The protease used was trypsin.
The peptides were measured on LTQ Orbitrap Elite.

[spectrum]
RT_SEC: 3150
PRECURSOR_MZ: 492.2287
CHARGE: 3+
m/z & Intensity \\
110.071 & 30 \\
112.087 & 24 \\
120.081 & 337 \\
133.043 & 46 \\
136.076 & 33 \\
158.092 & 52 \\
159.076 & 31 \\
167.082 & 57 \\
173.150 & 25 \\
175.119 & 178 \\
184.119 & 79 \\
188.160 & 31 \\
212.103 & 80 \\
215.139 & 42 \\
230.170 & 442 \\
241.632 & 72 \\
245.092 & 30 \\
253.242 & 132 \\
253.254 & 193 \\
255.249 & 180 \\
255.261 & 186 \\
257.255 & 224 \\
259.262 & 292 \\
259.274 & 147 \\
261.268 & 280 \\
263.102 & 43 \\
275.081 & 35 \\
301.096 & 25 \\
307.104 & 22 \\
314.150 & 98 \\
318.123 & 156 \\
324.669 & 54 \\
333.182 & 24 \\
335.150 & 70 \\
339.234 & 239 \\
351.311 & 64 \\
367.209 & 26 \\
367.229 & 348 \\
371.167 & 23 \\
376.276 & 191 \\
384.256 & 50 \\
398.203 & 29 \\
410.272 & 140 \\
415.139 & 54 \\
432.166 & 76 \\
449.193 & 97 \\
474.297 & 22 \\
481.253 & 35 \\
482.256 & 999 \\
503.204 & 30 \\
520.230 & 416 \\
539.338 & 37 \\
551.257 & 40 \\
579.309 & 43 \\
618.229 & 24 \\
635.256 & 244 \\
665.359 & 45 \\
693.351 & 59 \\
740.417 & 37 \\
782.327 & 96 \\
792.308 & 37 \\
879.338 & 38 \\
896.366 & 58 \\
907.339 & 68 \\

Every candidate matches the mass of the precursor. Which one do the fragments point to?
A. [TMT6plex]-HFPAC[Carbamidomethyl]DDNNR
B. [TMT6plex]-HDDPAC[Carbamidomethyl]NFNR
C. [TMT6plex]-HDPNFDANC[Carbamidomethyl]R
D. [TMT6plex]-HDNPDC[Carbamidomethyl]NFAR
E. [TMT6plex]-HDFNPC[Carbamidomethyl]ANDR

Chosen: C ([TMT6plex]-HDPNFDANC[Carbamidomethyl]R).

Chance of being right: 0.99
Fragment matches:
175.119 → y1
335.150 → y2
449.193 → y3
520.230 → y4
635.256 → y5
782.327 → y6
896.366 → y7
367.229 → b1
184.119 → b1++
482.256 → b2
241.632 → b2++
579.309 → b3
693.351 → b4
158.092 → y1-NH3
318.123 → y2-NH3
432.166 → y3-NH3
503.204 → y4-NH3
618.229 → y5-NH3
879.338 → y7-NH3
339.234 → a1
665.359 → a4
212.103 → int. PN
263.102 → int. FD
275.081 → int. NC[Carbamidomethyl]
110.071 → immonium H
112.087 → immonium R-NH3
120.081 → immonium F
133.043 → immonium C(cam)
230.170 → intact tag